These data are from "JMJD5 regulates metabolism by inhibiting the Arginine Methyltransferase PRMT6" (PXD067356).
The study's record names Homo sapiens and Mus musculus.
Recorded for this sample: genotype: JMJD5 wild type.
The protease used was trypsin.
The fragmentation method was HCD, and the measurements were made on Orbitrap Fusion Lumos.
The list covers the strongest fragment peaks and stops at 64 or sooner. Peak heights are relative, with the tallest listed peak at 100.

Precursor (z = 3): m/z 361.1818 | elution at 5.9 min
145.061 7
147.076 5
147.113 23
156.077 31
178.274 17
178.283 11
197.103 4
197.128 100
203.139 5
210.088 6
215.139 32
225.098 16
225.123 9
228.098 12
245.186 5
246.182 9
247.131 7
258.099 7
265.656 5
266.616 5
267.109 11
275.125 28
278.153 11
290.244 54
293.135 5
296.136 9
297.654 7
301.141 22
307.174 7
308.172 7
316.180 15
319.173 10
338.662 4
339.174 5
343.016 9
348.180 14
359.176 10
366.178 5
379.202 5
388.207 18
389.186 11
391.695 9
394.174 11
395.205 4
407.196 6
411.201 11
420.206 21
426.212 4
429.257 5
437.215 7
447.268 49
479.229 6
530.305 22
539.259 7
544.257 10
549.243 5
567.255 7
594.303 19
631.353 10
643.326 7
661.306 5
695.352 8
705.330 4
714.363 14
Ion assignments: 147.113 (y1 +K) | 447.268 (y4 +SGR) | 594.303 (y5 +M[+15.9949]) | 297.654 (y5^2) | 695.352 (y6 +T) | 348.180 (y6^2) | 391.695 (y7^2 +S) | 420.206 (y8^2 +G) | 429.257 (y4-H2O) | 530.305 (y5-CH4SO) | 265.656 (y5-CH4SO^2) | 631.353 (y6-CH4SO) | 316.180 (y6-CH4SO^2) | 339.174 (y6-H2O^2) | 388.207 (y8-CH4SO^2) | 411.201 (y8-H2O^2) | 225.123 (b2-H2O) | 215.139 (a2)
Sequence: EIGSTM[+15.9949]SGRK
Estimated probability: 99%
Precursor error: +0.2 ppm | Cleavages seen: 6 of 9 | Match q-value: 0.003
Likely interfering peptide: GSSHAVHEMK/3 at m/z 361.51, with 145.061 (b2) | 278.153 (y2) | 407.196 (y3) | 539.259 (b6) | 544.257 (y4) | 643.326 (y5) | 714.363 (y6)